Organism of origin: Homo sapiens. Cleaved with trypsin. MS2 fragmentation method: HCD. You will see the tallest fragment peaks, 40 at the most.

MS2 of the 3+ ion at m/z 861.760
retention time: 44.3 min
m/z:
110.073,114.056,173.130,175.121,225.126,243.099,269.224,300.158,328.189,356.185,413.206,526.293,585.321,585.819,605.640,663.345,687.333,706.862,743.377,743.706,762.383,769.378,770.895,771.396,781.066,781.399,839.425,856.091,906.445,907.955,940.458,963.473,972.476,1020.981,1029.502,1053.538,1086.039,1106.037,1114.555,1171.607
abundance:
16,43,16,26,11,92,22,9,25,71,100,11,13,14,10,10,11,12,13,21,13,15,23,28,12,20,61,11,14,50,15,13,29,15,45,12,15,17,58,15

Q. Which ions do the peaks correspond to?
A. y1 +R = 175.121; y9(2+) = 585.321; y11(2+) +NE = 706.862; y12(2+) +Q = 770.895; y13(2+) +H = 839.425; y14(2+) +H = 907.955; y15(2+) +E = 972.476; y16(2+) +N = 1029.502; y17(2+) +L = 1086.039; y18(2+) +G = 1114.555; y19(3+) +L = 781.066; b1 +[+42.0106]-A = 114.056; b2 +E = 243.099; b3 +L = 356.185; b4 +G = 413.206; b5 +L = 526.293; b7 +NE = 769.378; b8 +H = 906.445; y5-NH3 = 663.345; y7-NH3 = 940.458; y8-NH3 = 1053.538; y12-NH3(2+) = 762.383; y15-H2O(2+) = 963.473; y16-NH3(2+) = 1020.981; y18-NH3(2+) = 1106.037; a3 = 328.189; p-NH3(3+) = 856.091; internal ELG = 300.158; imm H = 110.073; y9(2+) 13C = 585.819; y12(2+) 13C = 771.396; y19(3+) 13C = 781.399

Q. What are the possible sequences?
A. [+42.0106]-AELGLNEHHQNEVINYMRFAR 99%